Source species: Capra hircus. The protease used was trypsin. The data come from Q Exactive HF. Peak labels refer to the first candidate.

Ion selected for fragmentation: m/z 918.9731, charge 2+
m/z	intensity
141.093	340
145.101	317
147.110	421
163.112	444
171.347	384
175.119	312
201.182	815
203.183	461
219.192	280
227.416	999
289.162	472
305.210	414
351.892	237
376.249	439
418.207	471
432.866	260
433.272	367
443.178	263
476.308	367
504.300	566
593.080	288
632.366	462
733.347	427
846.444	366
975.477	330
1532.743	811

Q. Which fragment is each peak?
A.
175.119 y1
289.162 y2
305.210 cleaved tag
376.249 b1
418.207 y3
476.308 a2
504.300 b2
632.366 b3
733.347 y6
846.444 y7
975.477 y8

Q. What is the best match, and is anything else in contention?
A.
1) (itraq8)-AQQMVEILSDENR	confident